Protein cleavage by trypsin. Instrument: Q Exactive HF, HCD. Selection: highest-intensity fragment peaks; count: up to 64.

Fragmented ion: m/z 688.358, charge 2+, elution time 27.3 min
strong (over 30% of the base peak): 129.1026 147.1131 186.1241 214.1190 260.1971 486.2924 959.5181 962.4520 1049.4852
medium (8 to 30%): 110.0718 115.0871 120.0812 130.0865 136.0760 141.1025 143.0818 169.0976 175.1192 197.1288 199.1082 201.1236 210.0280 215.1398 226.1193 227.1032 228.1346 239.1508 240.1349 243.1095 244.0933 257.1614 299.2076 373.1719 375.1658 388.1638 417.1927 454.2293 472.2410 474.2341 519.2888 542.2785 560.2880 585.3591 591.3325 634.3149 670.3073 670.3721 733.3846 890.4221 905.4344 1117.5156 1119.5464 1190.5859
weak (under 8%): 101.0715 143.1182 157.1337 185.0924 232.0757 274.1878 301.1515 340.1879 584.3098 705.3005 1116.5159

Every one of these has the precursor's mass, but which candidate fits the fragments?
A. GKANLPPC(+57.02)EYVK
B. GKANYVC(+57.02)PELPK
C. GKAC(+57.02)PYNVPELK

C
The b and y ions that match come to 6 for A, 8 for B and 12 for C.

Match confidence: near certain
Peak annotations: y1 = 147.1131; y2 = 260.1971; y4 = 486.2924; y5 = 585.3591; y8 = 959.5181; y9 = 1119.5464; y10 = 1190.5859; b2 = 186.1241; b3 = 257.1614; b4 = 417.1927; b8 = 890.4221; b10 = 1116.5159; y1-H2O = 129.1026; y1-NH3 = 130.0865; b2-NH3 = 169.0976; b3-H2O = 239.1508; b3-NH3 = 240.1349; PEL internal = 340.1879; PYN internal = 375.1658; PYNV internal = 474.2341; immonium Y = 136.0760; b10+i = 1117.5156